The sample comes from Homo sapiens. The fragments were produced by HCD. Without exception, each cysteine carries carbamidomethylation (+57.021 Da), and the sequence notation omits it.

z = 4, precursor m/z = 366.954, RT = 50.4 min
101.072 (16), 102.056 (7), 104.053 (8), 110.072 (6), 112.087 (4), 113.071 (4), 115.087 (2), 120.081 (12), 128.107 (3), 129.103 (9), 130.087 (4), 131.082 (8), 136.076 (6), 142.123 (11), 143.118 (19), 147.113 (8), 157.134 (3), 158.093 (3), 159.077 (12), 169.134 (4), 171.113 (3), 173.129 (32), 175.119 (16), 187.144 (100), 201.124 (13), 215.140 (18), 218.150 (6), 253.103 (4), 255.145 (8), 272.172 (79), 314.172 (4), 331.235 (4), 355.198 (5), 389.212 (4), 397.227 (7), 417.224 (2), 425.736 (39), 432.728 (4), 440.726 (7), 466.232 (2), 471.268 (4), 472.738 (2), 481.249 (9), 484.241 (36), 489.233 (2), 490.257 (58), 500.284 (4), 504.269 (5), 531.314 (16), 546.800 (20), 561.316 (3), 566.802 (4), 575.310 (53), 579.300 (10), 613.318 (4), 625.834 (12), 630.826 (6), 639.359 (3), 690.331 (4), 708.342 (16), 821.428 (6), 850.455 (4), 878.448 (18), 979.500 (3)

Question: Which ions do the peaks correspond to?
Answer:
102.06,Imm-E
110.07,Imm-H
112.09,Imm-R-NH3
131.08,int. TG-CO
143.12,int. GI-CO
158.09,y1-NH3
159.08,int. TG
171.11,int. GI
175.12,y1
187.14,a2
215.14,b2
255.15,y2-NH3
272.17,y2
355.20,b4-H2O
397.23,y6^2+
417.22,y7-NH3^2+
425.74,y7^2+
481.25,y8-H2O^2+
490.26,y8^2+
500.28,y4
546.80,y9^2+
566.80,y10-NH3^2+
575.31,y10^2+
625.83,y11^2+
639.36,y5-NH3
979.50,y8

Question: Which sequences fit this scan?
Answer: TLTGIEGHRVEPR
Confidence: 99%